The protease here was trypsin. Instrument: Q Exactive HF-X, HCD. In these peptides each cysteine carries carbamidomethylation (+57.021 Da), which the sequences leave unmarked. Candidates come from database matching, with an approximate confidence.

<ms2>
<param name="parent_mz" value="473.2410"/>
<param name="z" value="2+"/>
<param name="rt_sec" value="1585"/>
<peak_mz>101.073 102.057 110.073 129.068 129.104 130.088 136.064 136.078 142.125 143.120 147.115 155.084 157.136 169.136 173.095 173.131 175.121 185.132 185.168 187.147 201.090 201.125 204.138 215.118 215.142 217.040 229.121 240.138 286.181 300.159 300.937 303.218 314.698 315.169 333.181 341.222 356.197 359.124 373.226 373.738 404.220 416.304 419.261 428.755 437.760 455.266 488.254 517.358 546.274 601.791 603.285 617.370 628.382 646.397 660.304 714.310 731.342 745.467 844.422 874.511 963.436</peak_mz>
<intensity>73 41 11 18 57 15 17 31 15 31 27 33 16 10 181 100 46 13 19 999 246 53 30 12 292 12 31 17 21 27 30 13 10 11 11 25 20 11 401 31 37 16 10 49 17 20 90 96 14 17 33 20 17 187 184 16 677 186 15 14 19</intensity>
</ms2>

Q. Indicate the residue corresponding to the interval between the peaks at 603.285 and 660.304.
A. The spacing comes out at 57.019. That corresponds to glycine (G), residue mass 57.021.

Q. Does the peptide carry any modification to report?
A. Modifications to report: none.

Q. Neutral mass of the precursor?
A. Evaluating 2 × (m/z − 1.00728) gives 944.467 Da.

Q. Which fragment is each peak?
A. [(175.121, "y1+ +R"), (373.226, "y3+ +PT"), (488.254, "y4+ +D"), (603.285, "y5+ +D"), (660.304, "y6+ +G"), (731.342, "y7+ +A"), (844.422, "y8+ +L"), (215.142, "b2+ +TL"), (286.181, "b3+ +A"), (356.197, "y3-NH3+"), (714.310, "y7-NH3+"), (187.147, "a2+"), (101.073, "internal AG-CO"), (129.068, "internal AG"), (157.136, "internal LA-CO"), (185.132, "internal LA"), (359.124, "internal AGDD")]

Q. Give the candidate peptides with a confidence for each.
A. TLAGDDPTR - high, 99%